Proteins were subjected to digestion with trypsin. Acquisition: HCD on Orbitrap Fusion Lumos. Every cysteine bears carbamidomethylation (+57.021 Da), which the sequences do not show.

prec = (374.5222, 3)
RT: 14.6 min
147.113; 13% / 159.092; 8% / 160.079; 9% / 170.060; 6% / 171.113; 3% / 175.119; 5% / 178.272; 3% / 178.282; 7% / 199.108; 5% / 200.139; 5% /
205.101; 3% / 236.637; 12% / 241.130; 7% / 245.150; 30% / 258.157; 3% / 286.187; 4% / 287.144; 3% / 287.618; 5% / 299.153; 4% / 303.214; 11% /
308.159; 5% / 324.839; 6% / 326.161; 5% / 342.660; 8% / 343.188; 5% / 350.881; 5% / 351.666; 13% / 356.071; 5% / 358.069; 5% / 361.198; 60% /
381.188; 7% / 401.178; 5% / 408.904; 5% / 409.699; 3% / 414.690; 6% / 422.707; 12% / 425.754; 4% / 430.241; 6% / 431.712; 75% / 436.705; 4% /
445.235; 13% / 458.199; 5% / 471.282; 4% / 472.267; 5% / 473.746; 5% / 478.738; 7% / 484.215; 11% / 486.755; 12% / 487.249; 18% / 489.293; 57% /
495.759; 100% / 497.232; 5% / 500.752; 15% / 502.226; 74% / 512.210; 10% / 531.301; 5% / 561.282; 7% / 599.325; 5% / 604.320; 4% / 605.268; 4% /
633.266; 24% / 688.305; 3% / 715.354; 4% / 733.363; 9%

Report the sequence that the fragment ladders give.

Precursor (3+) at m/z 374.5222: neutral mass 1120.545 Da.

y ladder (C-terminus first), start = water + proton (19.018):
y1 147.113: +128.095 = K
y2 303.214: +156.101 = R
y3 489.293: +186.079 = W
y4 604.320: +115.027 = D
y5 733.363: +129.043 = E
Interval from the last y ion to the full peptide (MH+): 388.19 = an unread stretch

What the steps support is {388.19}EDWRK; they leave the rest open.

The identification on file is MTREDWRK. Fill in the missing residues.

MTR accounts for the 388.19 gap (calc. 388.189).
The peptide's calculated mass is 1120.545 Da.

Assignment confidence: 99%
Peak identities:
- 147.113: y1
- 159.092: imm W
- 205.101: a2
- 236.637: y3-NH3 2+
- 245.150: y3 2+
- 258.157: int. TR
- 286.187: y2-NH3
- 303.214: y2
- 343.188: int. WR
- 361.198: a3
- 401.178: int. RED
- 445.235: y6 2+
- 471.282: y3-H2O
- 472.267: y3-NH3
- 486.755: y7-H2O 2+
- 487.249: y7-NH3 2+
- 489.293: y3
- 495.759: y7 2+
- 502.226: int. TRED
- 561.282: precursor 2+
- 604.320: y4
- 605.268: a5
- 633.266: b5
- 715.354: y5-H2O
- 733.363: y5